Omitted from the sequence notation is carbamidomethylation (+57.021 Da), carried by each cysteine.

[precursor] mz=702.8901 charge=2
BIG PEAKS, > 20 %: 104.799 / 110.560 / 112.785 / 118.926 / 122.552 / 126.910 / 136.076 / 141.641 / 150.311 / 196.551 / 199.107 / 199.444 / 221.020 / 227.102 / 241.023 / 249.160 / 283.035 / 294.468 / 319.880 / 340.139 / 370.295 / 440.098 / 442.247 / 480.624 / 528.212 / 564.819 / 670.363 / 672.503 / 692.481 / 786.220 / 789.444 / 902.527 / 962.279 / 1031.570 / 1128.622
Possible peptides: {"YIPELSLSDVLR": "90%"}
Molecular formula: C64H105N15O20
Calculated monoisotopic mass: 1403.7660 Da
Error: -0.3 ppm
Explained intensity: 34%
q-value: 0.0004
Protein's organism: Sparus aurata
Labelled peaks: y(8) 902.527; immonium Y 136.076; y(10) 1128.622; y(7) 789.444; a(2) 249.160; y(9) 1031.570; y(10)++ 564.819

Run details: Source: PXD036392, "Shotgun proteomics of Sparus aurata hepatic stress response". Organism: Sparus aurata. Proteins were proteolysed with trypsin. Acquisition instrument: Q Exactive.